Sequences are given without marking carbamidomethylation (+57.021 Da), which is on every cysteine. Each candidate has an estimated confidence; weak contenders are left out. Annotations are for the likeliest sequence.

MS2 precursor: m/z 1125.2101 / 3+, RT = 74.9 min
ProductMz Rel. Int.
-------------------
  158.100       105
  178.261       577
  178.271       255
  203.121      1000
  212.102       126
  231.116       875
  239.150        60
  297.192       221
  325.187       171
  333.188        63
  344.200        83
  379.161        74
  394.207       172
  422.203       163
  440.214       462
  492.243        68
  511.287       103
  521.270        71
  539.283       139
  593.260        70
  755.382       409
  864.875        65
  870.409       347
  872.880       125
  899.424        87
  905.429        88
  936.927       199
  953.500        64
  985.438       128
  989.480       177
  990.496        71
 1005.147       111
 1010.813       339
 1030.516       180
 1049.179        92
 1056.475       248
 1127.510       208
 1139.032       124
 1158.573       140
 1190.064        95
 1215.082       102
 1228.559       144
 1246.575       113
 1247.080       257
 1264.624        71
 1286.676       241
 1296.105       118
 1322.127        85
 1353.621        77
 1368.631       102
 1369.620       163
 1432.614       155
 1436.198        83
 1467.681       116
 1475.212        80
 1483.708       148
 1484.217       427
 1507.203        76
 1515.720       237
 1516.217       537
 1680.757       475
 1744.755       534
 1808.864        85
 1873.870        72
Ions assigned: {"y3": 333.188, "y6": 755.382, "y7": 870.409, "y8": 985.438, "y9": 1056.475, "y10": 1127.510, "y11": 1228.559, "y13": 1432.614, "y16": 1744.755, "y16++": 872.880, "y17++": 936.927, "y20++": 1139.032, "y22++": 1246.575, "y23++": 1296.105, "y24++": 1353.621, "y28++": 1515.720, "y28+++": 1010.813, "b2": 231.116, "b3": 344.200, "y16-CH4SO": 1680.757, "y17-CH4SO": 1808.864, "y28-CH4SO++": 1483.708, "y28-NH3++": 1507.203, "a2": 203.121, "int. PGG": 212.102, "int. IPGG": 325.187, "int. NTY": 379.161, "int. PGGID": 440.214, "int. NTYL": 492.243, "int. PGGIDV": 539.283, "y22++ M+1": 1247.080, "y28-CH4SO++ M+1": 1484.217, "y28++ M+1": 1516.217}
Suggested sequence: MVIPGGIDVNTYLQKPSQGM[Oxidation]TAADDFFQGTR 99%
Calculated monoisotopic mass: 3372.6119 Da
Bonds covered: 16 of 30
From protein: Dihydropyrimidinase-related protein 1 (CRMP1, A0A2I3MUP5)
Location: 178-208
Precursor neutral mass: 3372.608 Da
Order not fixed by the main ion series: M1-V2, P4-I7, N10-T11, Y12-Q14, P16-Q18, G19-M20, F26-Q28, G29-R31

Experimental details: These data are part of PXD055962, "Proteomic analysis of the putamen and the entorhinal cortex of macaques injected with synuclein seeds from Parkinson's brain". Conditions of this sample: organism: Papio (baboon). The digesting enzyme was trypsin. Instrument = Orbitrap Fusion Lumos; fragmentation = HCD.